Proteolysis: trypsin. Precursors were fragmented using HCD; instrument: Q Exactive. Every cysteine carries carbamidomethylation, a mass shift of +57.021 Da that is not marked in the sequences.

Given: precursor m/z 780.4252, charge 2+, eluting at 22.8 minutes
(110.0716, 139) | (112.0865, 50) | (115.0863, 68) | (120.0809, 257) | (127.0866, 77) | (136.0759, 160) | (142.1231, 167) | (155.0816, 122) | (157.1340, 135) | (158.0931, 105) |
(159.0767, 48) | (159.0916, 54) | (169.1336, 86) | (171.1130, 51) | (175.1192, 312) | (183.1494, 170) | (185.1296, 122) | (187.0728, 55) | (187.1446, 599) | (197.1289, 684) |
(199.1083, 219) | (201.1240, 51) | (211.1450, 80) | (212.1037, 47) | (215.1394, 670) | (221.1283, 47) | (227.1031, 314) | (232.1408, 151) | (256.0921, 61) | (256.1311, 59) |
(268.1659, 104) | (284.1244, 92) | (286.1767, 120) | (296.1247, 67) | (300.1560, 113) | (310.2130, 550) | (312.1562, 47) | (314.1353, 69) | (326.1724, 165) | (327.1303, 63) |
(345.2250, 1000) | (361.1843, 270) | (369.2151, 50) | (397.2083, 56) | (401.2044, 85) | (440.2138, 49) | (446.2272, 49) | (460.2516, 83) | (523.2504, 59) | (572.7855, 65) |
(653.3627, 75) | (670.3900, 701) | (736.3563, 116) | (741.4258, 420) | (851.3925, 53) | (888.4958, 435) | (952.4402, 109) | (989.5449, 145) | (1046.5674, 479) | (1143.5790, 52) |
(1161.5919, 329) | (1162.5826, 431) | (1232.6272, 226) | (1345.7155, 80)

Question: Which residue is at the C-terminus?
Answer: Residue: arginine (R).

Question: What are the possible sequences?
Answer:
#1 ITLADGTFAPLDLGR: 99%

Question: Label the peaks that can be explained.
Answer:
m/z 112.0865: imm R-NH3
m/z 120.0809: imm F
m/z 157.1340: int(LA-CO)
m/z 158.0931: y1-NH3
m/z 159.0767: int(GT)
m/z 171.1130: int(LG)
m/z 175.1192: y1
m/z 183.1494: int(PL-CO)
m/z 185.1296: int(LA)
m/z 187.0728: int(AD)
m/z 187.1446: a2
m/z 197.1289: b2-H2O
m/z 211.1450: int(PL)
m/z 215.1394: b2
m/z 232.1408: y2
m/z 268.1659: int(TLA-H2O)
m/z 286.1767: int(TLA)
m/z 300.1560: int(LAD)
m/z 310.2130: b3-H2O
m/z 326.1724: int(PLD)
m/z 345.2250: y3
m/z 397.2083: int(APLD)
m/z 401.2044: int(TLAD)
m/z 460.2516: y4
m/z 572.7855: y11-NH3^2
m/z 653.3627: y6-NH3
m/z 670.3900: y6
m/z 741.4258: y7
m/z 888.4958: y8
m/z 989.5449: y9
m/z 1046.5674: y10
m/z 1143.5790: y11-H2O
m/z 1161.5919: y11
m/z 1232.6272: y12
m/z 1345.7155: y13